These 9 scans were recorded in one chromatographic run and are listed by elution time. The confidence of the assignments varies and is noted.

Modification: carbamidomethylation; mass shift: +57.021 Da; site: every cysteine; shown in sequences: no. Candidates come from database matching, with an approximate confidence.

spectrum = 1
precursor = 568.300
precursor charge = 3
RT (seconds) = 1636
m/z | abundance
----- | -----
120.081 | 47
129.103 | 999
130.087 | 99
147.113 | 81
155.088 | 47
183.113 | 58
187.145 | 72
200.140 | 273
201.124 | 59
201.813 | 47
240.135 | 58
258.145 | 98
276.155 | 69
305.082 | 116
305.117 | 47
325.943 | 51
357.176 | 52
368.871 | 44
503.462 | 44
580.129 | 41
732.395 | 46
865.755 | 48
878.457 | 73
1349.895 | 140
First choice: KAFKNLQM(+15.99)TSDQFK isolated at M+1
Assignment confidence: 55%
Lower-ranked matches: another sequence or form 45%
Fragment assignments: 147.113 = y1 | 200.140 = b2 | 129.103 = y1-H2O | 130.087 = y1-NH3 | 183.113 = b2-NH3 | 120.081 = immonium F

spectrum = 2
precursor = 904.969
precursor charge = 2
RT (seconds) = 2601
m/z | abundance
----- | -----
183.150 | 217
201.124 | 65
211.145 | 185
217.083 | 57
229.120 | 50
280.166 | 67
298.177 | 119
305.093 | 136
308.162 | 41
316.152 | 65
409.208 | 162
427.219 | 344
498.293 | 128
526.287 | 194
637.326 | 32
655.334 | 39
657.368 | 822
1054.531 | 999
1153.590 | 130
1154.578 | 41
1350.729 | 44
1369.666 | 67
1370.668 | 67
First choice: EVPLSEVPNADPQLGSR isolated at M+1
Assignment confidence: 90%
Theoretical neutral mass: 1806.9112 Da
Source protein: MoaB/Mog domain-containing protein (SMACR_05676, A0A8S8ZGB4)
Position in protein: 15-31
Fragment assignments: 657.368 = y6 | 1054.531 = y10 | 1153.590 = y11 | 1369.666 = y13 | 229.120 = b2 | 526.287 = b5 | 655.334 = b6 | 308.162 = b3-H2O | 637.326 = b6-H2O | 201.124 = a2 | 298.177 = a3 | 498.293 = a5 | 183.150 = internal PL-CO | 211.145 = internal PL | 217.083 = internal SE | 316.152 = internal SEV | 427.219 = internal PLSE | 1370.668 = y13 isotope

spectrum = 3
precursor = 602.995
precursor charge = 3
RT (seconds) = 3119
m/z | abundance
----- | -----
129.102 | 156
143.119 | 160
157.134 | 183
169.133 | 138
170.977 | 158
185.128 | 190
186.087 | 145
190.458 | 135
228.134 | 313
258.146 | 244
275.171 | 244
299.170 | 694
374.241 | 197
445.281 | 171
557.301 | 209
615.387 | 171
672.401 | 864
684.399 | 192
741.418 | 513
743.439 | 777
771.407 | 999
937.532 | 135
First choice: IANICFTGSVAGGLAVQK isolated at M+1
Assignment confidence: 90%
Theoretical neutral mass: 1804.9506 Da
Source protein: aldehyde dehydrogenase (NAD(+)) (SMACR_03754, A0A8S8ZIJ7)
Position in protein: 204-221
Fragment assignments: 275.171 = y2 | 374.241 = y3 | 445.281 = y4 | 615.387 = y6 | 672.401 = y7 | 743.439 = y8 | 185.128 = b2 | 299.170 = b3 | 129.102 = y1-H2O | 258.146 = y2-NH3 | 157.134 = a2 | 186.087 = internal AN | 228.134 = internal NI

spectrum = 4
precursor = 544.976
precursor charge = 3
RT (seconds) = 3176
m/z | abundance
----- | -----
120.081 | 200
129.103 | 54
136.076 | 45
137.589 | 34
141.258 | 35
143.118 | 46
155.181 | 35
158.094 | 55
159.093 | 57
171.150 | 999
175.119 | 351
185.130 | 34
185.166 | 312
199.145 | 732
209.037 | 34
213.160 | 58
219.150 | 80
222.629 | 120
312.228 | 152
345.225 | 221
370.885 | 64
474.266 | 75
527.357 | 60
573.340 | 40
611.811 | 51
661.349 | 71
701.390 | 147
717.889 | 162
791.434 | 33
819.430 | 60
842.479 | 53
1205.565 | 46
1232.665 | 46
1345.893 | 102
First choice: no reliable match

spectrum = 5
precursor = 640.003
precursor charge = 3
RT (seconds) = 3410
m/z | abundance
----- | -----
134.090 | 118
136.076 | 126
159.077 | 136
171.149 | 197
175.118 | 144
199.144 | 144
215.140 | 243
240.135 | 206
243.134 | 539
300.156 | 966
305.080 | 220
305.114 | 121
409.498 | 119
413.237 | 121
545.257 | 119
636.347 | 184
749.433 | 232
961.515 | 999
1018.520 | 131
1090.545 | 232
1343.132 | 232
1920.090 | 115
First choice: (+27.99)-TIGLSAEKEPDIYNAIR
Assignment confidence: 85%
Lower-ranked matches: another sequence or form 15%
Theoretical neutral mass: 1916.9844 Da
Source protein: Phosphoenolpyruvate carboxykinase (ATP) (SMACR_00695, A0A8S8ZZC0)
Position in protein: 327-343
Fragment assignments: 175.118 = y1 | 636.347 = y5 | 749.433 = y6 | 961.515 = y8 | 1090.545 = y9 | 243.134 = b2 | 300.156 = b3 | 413.237 = b4 | 215.140 = a2 | 159.077 = internal SA | 136.076 = immonium Y

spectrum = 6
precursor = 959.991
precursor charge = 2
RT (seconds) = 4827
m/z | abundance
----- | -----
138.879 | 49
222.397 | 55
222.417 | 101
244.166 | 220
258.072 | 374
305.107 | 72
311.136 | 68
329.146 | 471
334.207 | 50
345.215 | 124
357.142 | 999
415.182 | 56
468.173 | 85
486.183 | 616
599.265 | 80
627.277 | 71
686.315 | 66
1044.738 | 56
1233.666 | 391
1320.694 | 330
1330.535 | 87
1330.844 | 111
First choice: (+27.99)-NDVEISPETFSTIITPK
Assignment confidence: 40%
Lower-ranked matches: another sequence or form 60%
Fragment assignments: 244.166 = y2 | 345.215 = y3 | 1233.666 = y11 | 1320.694 = y12 | 258.072 = b2 | 357.142 = b3 | 486.183 = b4 | 599.265 = b5 | 468.173 = b4-H2O | 329.146 = a3 | 415.182 = internal SPET

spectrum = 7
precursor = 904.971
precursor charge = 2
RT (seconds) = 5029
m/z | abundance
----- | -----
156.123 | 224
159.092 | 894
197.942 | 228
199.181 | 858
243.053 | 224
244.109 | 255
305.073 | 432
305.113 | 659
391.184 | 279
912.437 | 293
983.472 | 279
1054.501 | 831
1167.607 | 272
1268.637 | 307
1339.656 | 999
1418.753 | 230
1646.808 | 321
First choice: LIGWATIAAGVTLEPSTS and a sodium ion in place of a proton (+21.982 Da), position not fixed by the fragments
Assignment confidence: 40%
Lower-ranked matches: another sequence or form 60%
Fragment assignments: 391.184 = y4 | 912.437 = y9 | 983.472 = y10 | 1054.501 = y11 | 1167.607 = y12 | 1268.637 = y13 | 1339.656 = y14 | 1418.753 = b14 | 199.181 = a2 | 244.109 = internal GW | 159.092 = immonium W

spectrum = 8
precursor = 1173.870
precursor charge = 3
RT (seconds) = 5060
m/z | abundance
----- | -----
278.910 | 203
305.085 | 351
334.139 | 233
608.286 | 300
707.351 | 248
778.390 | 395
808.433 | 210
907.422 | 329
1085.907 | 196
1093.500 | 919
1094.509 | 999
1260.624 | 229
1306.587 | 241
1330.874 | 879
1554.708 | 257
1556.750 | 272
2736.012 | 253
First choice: TGVFQGGENDEENPANFGVFTNVWEAVTTACR isolated at M+3
Assignment confidence: 45%
Lower-ranked matches: another sequence or form 55%
Fragment assignments: 608.286 = y5 | 707.351 = y6 | 778.390 = y7 | 907.422 = y8 | 1093.500 = y9 | 1554.708 = y13 | 1094.509 = y9 isotope

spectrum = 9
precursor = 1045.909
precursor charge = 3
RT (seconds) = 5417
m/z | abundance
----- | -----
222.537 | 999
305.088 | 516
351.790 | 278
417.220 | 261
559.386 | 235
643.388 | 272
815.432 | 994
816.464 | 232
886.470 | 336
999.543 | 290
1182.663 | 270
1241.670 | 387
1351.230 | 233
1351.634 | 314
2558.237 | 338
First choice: VPEVIFQPSAIAGVDQAGIIEIAGDILNQR isolated at M+2
Assignment confidence: 60%
Lower-ranked matches: another sequence or form 40%
Fragment assignments: 417.220 = y3 | 643.388 = y5 | 815.432 = y7 | 886.470 = y8 | 999.543 = y9 | 1241.670 = y11

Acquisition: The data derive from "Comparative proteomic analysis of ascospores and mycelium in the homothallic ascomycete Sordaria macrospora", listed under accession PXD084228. organism=Sordaria macrospora. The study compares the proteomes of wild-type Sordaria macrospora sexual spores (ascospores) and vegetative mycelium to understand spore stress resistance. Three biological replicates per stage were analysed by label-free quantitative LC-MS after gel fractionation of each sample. Experimental condition: genotype: wild type; medium: SWG medium. Protease used: trypsin. Setup: Q Exactive HF, HCD.